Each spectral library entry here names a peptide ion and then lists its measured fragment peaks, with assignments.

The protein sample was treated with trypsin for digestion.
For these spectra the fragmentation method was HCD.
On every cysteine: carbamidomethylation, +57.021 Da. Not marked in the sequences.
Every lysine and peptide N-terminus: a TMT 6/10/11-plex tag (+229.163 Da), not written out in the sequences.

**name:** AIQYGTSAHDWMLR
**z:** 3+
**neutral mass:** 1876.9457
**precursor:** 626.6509
110.07: 1000 "imm(H)"
542.35: 707 "b3"
136.07: 608 "imm(Y)"
414.29: 571 "b2"
605.32: 527 "y4"
230.17: 455 "tag ion"
175.12: 415 "y1"
301.21: 350 "b1"
720.34: 339 "y5"
762.43: 185 "b5"
253.09: 180 "int HD"
431.32: 150
705.41: 133 "b4"
857.40: 130 "y6"
302.11: 121 "int DW"
271.17: 112 "y2-NH3"
514.35: 111 "a3"
248.18: 110
429.21: 109 "y6++"
386.29: 107 "a2"
273.21: 105 "a1"
863.48: 100 "b6"
376.27: 94
677.41: 90 "a4"
158.09: 88 "y1-NH3"
950.51: 87 "b7"
1015.47: 81 "y8"
120.08: 81
1173.54: 80 "y10"
419.24: 66 "y3"
181.11: 64 "int AH-CO"
116.07: 62
167.09: 61
932.50: 61 "b7-H2O"
247.11: 58
928.44: 57 "y7"
401.23: 56 "y3-H2O"
637.32: 54 "b10++"
112.09: 53 "imm(R-NH3)"
740.41: 49
171.08: 49
1094.59: 48
159.08: 46 "int GT"
1021.55: 46 "b8"
324.13: 45 "int AHD"
288.20: 44 "y2"
209.10: 44 "int AH"
188.16: 43
210.09: 42
193.65: 42
274.12: 42 "int DW-CO"
113.07: 41
588.29: 40 "y4-NH3"
1116.52: 40 "y9"
541.34: 40
845.47: 40 "b6-H2O"
439.17: 40 "int HDW"
264.13: 39
112.07: 39
411.16: 38 "int SAHD"
200.10: 38
544.36: 38
115.09: 37
1336.61: 37 "y11"
END
Confidence: very strong, 99%

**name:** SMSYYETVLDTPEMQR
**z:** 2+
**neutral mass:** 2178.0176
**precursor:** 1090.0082
761.35: 1000 "y6"
230.17: 519 "tag ion"
317.20: 453 "b1"
717.33: 453
535.27: 413 "b3"
698.33: 379 "b4"
175.12: 365 "y1"
990.43: 309 "b6"
448.24: 269 "b2"
660.31: 263 "y5"
670.34: 251 "a4"
861.39: 239 "b5"
434.22: 206 "y3"
1419.66: 190 "b10 iso1"
289.21: 174 "a1"
227.10: 171 "int PE"
1190.57: 160
643.28: 150 "y5-NH3"
2022.89: 147
420.24: 147 "a2"
507.28: 139 "a3"
1418.66: 128 "b10"
136.07: 127 "imm(Y)"
833.40: 109 "a5"
1073.47: 108 "b7-H2O"
1482.69: 108 "y12 iso1"
286.15: 97 "y2-NH3"
1191.56: 96
1732.78: 92
1172.54: 90 "b8-H2O"
188.16: 87
1189.58: 87 "y10"
417.19: 85 "y3-NH3"
1319.62: 83 "y11 iso1"
1481.68: 82 "y12"
962.44: 73 "a6"
1645.75: 73
158.09: 73 "y1-NH3"
260.10: 71 "int MQ"
199.11: 69 "int TP"
269.12: 67
680.32: 67 "b4-H2O"
1318.62: 65 "y11"
744.33: 65 "y6-NH3"
1081.51: 65
989.47: 64 "y8"
1068.50: 63
176.16: 60
517.26: 60 "b3-H2O"
743.34: 59 "y6-H2O"
303.18: 58 "y2"
876.38: 56 "y7"
358.14: 52 "int PEM"
486.20: 52 "int PEMQ"
1863.81: 49
1950.85: 49
2021.88: 49
328.15: 48 "int TPE"
400.16: 46
112.09: 43 "imm(R-NH3)"
1304.64: 43
537.74: 41
376.15: 41
1047.45: 40
END
Confidence: very strong, 99%

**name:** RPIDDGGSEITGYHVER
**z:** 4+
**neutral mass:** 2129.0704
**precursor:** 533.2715
110.07: 1000 "imm(H)"
175.12: 844 "y1"
136.07: 688 "imm(Y)"
578.79: 684 "b9++"
564.79: 535
120.08: 521
413.73: 512 "b5++"
500.27: 472
356.22: 392 "b4++"
514.27: 346 "b8++"
403.23: 345 "y3"
470.75: 330 "b7++"
760.37: 293 "y6"
540.28: 283 "y4"
158.09: 251 "y1-NH3"
306.16: 238
270.65: 235 "y4++"
505.26: 223 "b8-H2O++"
861.42: 214 "y7"
442.24: 189 "b6++"
230.17: 180 "tag ion"
305.16: 165
248.18: 160
304.16: 160 "y2"
209.14: 154 "int HV-CO"
237.13: 153 "int HV"
489.36: 135
1156.57: 133 "b9"
190.10: 132
112.07: 132
358.15: 129 "int GYH"
112.09: 124 "imm(R-NH3)"
369.24: 120
826.46: 116 "b5"
569.78: 112 "b9-H2O++"
116.07: 109
115.09: 108
703.35: 104 "y5"
459.20: 100 "int TGYH"
1027.53: 100 "b8"
1128.57: 97 "a9"
301.13: 89 "int YH"
555.79: 88
456.76: 88
344.25: 79
940.50: 78 "b7"
276.20: 77
711.43: 73 "b4"
377.74: 72
284.71: 71
386.27: 68 "b1"
358.23: 68
635.33: 67 "b10++"
199.07: 66
999.54: 62 "a8"
579.38: 62 "b3-NH3"
183.11: 60
1009.52: 58 "b8-H2O"
175.11: 58
340.14: 57
376.27: 56
373.16: 56
491.27: 55
694.40: 54 "b4-NH3"
END
Confidence: very strong, 99%

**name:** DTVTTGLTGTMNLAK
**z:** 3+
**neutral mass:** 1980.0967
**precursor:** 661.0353
786.41: 1000 "b6-H2O"
1164.60: 830
230.17: 623 "tag ion"
175.12: 566
1166.61: 544
120.08: 530
447.31: 468 "y2"
804.42: 451 "b6"
933.48: 448
657.37: 379
376.27: 343 "y1"
430.25: 329
536.31: 248
1163.60: 239
758.42: 237
892.48: 206
1092.56: 201
543.33: 197
674.43: 192 "y4"
545.31: 179 "b3"
1021.52: 170
917.51: 167 "b7"
560.39: 164 "y3"
259.14: 155
301.21: 154
905.48: 139
1046.56: 139
273.21: 129
646.36: 126 "b4"
393.71: 124
158.09: 123
446.24: 122 "b2"
110.07: 117
1146.57: 110
356.19: 108
747.40: 106 "b5"
779.40: 97
402.25: 97
1149.58: 93
652.36: 88
188.16: 79
548.28: 74
244.09: 74
159.08: 71
345.19: 70 "b1"
276.16: 68
1018.56: 67 "b8"
889.52: 65 "a7"
639.35: 64
215.14: 63
372.22: 62
762.37: 61
628.34: 60 "b4-H2O"
242.11: 59
391.16: 54 "int TGTM"
116.07: 53
665.35: 52
389.25: 51
652.85: 48
112.09: 48
357.18: 48
760.39: 47
144.08: 47
176.16: 47
END
Confidence: very strong, 99%